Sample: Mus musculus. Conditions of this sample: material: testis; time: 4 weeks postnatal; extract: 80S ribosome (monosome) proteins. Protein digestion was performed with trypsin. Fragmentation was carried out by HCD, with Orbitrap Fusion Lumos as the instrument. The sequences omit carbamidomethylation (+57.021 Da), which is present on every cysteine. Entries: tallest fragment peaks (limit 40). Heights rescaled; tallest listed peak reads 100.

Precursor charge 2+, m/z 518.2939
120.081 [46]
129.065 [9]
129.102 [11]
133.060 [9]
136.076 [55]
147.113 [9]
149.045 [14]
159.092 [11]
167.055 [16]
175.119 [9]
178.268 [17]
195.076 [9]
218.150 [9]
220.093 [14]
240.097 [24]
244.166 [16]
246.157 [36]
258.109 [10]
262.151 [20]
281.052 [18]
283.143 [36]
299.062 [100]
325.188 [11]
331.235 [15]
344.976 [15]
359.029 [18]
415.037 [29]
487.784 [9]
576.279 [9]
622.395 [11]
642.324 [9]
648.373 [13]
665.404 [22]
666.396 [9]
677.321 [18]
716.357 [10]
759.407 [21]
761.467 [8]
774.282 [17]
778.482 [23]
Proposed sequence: EQIYK[Carbamyl]LAK
Confidence: very likely
Mods: carbamylation on K5; Elemental formula: C47H78N12O14; Theoretical neutral mass: 1034.5760 Da; Bonds covered: 5 of 7; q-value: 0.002; From protein: Small ribosomal subunit protein uS15 (Rps13, P62301); Location: 35-42; Species: Mus musculus; Residues the ladder does not order: E1-Q2, Y4-K5
Labelled peaks:
120.081 [46] (?)
129.065 [9] (?)
129.102 [11] (y1-H2O)
133.060 [9] (?)
136.076 [55] (immonium Y)
147.113 [9] (y1)
149.045 [14] (?)
159.092 [11] (?)
167.055 [16] (?)
175.119 [9] (?)
178.268 [17] (?)
195.076 [9] (?)
218.150 [9] (y2)
220.093 [14] (?)
240.097 [24] (b2-H2O)
244.166 [16] (?)
246.157 [36] (?)
258.109 [10] (b2)
262.151 [20] (?)
281.052 [18] (?)
283.143 [36] (?)
299.062 [100] (?)
325.188 [11] (?)
331.235 [15] (y3)
344.976 [15] (?)
359.029 [18] (?)
415.037 [29] (?)
487.784 [9] (?)
576.279 [9] (?)
622.395 [11] (?)
642.324 [9] (?)
648.373 [13] (y5-NH3)
665.404 [22] (y5)
666.396 [9] (?)
677.321 [18] (?)
716.357 [10] (?)
759.407 [21] (?)
761.467 [8] (?)
774.282 [17] (?)
778.482 [23] (y6)